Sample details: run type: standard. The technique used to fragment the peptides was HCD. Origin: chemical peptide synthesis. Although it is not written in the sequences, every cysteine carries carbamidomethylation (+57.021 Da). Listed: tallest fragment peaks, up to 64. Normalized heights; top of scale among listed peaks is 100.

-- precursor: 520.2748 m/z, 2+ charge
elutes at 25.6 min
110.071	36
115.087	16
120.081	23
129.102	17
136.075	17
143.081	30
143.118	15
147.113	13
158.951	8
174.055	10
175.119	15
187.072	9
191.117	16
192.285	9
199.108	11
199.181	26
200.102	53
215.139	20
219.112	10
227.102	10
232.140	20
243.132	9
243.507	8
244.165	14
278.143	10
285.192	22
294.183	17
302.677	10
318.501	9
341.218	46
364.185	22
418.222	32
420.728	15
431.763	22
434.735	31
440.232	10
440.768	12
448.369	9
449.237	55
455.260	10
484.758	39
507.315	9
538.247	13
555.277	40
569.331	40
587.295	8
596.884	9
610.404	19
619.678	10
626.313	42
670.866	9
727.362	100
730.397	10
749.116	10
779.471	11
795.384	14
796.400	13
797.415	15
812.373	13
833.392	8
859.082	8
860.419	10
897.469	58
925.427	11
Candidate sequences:
- AAGLTAHWGR - 99%
Modified residues: none
Calculated monoisotopic mass: 1038.5359 Da
Cleavages seen: 9 of 9
Order not fixed by the main ion series: none
Fragment annotation: y1 = 175.119, y2 = 232.140, y3 = 418.222, y4 = 555.277, y5 = 626.313, y6 = 727.362, y6^2+ = 364.185, y7^2+ = 420.728, y8 = 897.469, y8^2+ = 449.237, y9^2+ = 484.758, b2 = 143.081, b3 = 200.102, y4-17 = 538.247, y8-18^2+ = 440.232, a2 = 115.087, int LT = 215.139, Imm-H = 110.071